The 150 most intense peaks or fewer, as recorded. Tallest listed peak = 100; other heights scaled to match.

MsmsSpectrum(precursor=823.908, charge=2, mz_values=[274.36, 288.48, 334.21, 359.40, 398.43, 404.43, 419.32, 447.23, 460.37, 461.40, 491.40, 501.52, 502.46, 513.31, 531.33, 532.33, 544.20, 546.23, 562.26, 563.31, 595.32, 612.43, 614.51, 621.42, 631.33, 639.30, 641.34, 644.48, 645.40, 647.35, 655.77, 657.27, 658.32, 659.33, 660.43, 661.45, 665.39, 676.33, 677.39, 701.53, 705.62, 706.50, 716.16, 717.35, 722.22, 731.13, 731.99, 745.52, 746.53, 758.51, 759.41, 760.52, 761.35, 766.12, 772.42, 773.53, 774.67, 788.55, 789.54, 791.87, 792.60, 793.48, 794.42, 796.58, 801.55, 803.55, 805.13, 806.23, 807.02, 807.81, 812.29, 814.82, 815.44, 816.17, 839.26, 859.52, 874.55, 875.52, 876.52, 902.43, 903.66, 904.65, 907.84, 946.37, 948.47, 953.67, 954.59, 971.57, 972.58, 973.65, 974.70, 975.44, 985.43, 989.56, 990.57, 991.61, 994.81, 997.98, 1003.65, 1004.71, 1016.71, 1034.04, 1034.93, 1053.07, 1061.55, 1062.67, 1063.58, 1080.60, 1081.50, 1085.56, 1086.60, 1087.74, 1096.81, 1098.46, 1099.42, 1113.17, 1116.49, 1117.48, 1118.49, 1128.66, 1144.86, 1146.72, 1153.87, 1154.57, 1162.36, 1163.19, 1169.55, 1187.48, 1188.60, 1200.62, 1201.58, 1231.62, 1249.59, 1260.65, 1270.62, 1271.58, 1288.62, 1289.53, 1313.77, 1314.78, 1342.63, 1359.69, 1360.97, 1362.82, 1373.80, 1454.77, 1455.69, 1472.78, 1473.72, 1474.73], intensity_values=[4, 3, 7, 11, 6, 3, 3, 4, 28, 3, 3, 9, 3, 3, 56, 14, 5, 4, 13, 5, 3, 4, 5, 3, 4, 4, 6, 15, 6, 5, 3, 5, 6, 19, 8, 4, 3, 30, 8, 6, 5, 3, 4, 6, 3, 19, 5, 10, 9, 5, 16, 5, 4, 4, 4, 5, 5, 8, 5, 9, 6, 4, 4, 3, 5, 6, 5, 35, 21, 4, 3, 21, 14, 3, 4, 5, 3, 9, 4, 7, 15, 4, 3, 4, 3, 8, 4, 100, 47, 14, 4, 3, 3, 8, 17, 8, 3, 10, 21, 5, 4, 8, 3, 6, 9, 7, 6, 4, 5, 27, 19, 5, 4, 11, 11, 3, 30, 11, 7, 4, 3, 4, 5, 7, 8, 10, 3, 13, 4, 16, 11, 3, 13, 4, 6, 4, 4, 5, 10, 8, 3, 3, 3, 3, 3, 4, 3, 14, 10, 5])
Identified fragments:
359.40 y3 +AIR
460.37 y4 +T
531.33 y5 +A
644.48 y6 +I
745.52 y7 +T
874.55 y8 +E
971.57 y9 +P
1085.56 y10 +N
1200.62 y11 +D
1313.77 y12 +I
731.13 y13++ +M[Oxidation]
334.21 b3 +GEM[Oxidation]
447.23 b4 +I
562.26 b5 +D
676.33 b6 +N
902.43 b8 +PE
1116.49 b10 +TI
1187.48 b11 +A
1288.62 b12 +T
1359.69 b13 +A
1472.78 b14 +I
953.67 y9-H2O
544.20 b5-H2O
658.32 b6-H2O
659.33 b6-NH3
985.43 b9-H2O
1098.46 b10-H2O
1169.55 b11-H2O
1270.62 b12-H2O
1342.63 b13-NH3
1454.77 b14-H2O
419.32 a4
814.82 p-H2O++
461.40 y4 isotope
532.33 y5 isotope
563.31 b5 isotope
645.40 y6 isotope
660.43 b6-NH3 isotope
677.39 b6 isotope
972.58 y9 isotope
1086.60 y10 isotope
1117.48 b10 isotope
1188.60 b11 isotope
1201.58 y11 isotope
1314.78 y12 isotope
1473.72 b14 isotope
Ranked matches:
  GEM[Oxidation]IDNPETIATAIR (confidence 0.99)
Molecular formula: C68H115N19O26S; Share of listed intensity explained: 51%; Bonds covered: 13 of 14; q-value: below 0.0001; Measured neutral mass: 1645.801 Da; Order not shown by the fragments: G1-E2

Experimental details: The study's record names Bathymodiolus thermophilus and Bathymodiolus azoricus. Sample details: material: gill tissue. Proteolysis was carried out with trypsin. Fragments were measured at unit resolution, so match them within 0.5 m/z.